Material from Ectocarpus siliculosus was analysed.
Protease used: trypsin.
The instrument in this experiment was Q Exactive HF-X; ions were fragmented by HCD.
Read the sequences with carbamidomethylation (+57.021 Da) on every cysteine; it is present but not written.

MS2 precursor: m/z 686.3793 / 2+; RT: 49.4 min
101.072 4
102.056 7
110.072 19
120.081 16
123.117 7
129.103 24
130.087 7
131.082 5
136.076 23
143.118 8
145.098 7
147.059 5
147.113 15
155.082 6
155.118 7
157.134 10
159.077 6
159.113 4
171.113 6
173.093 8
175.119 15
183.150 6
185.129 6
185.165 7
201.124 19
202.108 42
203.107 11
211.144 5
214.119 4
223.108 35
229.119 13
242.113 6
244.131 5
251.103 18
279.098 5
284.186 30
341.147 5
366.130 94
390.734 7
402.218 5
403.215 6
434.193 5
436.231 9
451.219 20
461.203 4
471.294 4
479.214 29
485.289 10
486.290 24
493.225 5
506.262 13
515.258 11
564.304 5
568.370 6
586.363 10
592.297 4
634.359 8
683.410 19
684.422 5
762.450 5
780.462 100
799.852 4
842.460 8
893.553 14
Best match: SYDILPPPVDKK 0.99
Modifications: none
Precursor error: -0.4 ppm
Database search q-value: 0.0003
Taxon: Ectocarpus siliculosus
Peak annotations: 780.462 [y7] | 366.130 [b3] | 223.108 [a2] | 479.214 [b4] | 129.103 [y1-H2O] | 136.076 [immonium Y] | 451.219 [a4] | 201.124 [int. DI-CO] | 683.410 [y6] | 251.103 [b2] | 147.113 [y1] | 893.553 [y8] | 506.262 [int. PPPVD] | 229.119 [int. DI] | 634.359 [int. PPPVDK] | 390.734 [y7++] | 130.087 [y1-NH3] | 183.150 [int. LP-CO] | 564.304 [a5] | 762.450 [y7-H2O] | 211.144 [int. LP] | 244.131 [int. DK] | 279.098 [int. YD] | 592.297 [b5] | 471.294 [y4-H2O] | 461.203 [b4-H2O]